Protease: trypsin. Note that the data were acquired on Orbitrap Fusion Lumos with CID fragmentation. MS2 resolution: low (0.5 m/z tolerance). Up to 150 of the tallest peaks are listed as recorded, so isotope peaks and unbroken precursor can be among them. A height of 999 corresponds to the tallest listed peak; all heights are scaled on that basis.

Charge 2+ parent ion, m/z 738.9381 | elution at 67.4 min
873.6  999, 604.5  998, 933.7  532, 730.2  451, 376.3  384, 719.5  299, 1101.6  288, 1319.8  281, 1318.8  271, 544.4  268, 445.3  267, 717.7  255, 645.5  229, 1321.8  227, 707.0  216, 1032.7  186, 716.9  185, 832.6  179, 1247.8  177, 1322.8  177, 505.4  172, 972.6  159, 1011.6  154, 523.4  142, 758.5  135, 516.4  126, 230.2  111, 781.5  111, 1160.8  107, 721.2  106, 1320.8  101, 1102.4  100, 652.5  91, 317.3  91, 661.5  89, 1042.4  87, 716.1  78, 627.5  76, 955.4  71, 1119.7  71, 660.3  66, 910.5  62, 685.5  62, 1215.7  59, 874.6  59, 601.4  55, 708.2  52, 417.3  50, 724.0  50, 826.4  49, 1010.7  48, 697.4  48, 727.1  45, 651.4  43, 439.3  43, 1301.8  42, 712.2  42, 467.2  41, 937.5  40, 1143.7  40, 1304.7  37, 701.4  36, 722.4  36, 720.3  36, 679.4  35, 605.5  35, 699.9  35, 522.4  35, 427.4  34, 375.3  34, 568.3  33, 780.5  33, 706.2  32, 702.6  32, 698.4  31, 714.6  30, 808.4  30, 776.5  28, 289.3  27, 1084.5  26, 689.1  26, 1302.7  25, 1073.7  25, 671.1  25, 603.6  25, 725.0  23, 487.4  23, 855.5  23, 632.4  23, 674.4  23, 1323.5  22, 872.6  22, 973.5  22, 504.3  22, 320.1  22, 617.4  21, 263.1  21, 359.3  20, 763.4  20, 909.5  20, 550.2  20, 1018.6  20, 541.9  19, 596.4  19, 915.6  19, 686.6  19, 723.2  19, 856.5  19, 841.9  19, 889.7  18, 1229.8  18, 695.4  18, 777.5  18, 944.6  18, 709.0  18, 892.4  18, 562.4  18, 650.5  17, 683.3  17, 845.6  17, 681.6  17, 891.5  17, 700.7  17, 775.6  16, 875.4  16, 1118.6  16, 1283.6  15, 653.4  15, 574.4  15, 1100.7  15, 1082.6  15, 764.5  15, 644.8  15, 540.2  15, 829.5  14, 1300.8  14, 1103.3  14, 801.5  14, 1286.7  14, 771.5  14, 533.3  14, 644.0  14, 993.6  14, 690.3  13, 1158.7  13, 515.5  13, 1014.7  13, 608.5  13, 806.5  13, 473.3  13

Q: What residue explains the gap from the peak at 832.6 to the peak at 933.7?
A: The separation is 101.1, consistent with threonine (T) at residue mass 101.0.

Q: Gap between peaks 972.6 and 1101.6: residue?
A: Gap of 129.0 observed, consistent with residue mass 129.0 for glutamate (E).

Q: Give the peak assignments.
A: 376.3 -> y(1) | 505.4 -> y(2) | 604.5 -> y(3) | 719.5 -> y(4) | 832.6 -> y(5) | 933.7 -> y(6) | 1032.7 -> y(7) | 1160.8 -> y(8) | 317.3 -> b(1) | 445.3 -> b(2) | 544.4 -> b(3) | 645.5 -> b(4) | 758.5 -> b(5) | 873.6 -> b(6) | 972.6 -> b(7) | 1101.6 -> b(8) | 359.3 -> y(1)-NH3 | 487.4 -> y(2)-H2O | 1143.7 -> y(8)-NH3 | 427.4 -> b(2)-H2O | 627.5 -> b(4)-H2O | 855.5 -> b(6)-H2O | 289.3 -> a(1) | 417.3 -> a(2) | 516.4 -> a(3) | 617.4 -> a(4) | 730.2 -> precursor-H2O^2 | 605.5 -> y(3) M+1 | 720.3 -> y(4) M+1 | 874.6 -> b(6) M+1 | 973.5 -> b(7) M+1 | 1102.4 -> b(8) M+1

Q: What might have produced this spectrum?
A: [+229.1629]-SQVTLDVEK[+229.1629], 99%

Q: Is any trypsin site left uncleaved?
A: No missed sites.

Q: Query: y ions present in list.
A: y1, y2, y3, y4, y5, y6, y7 and y8.

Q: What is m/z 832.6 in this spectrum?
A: The ion observed at m/z 832.6 is y(5). It represents the last 5 residues (LDVEK), charge 1+.

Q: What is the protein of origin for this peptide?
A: GRIP and coiled-coil domain-containing protein 1 (GCC1, Q96CN9), residues 450 to 458.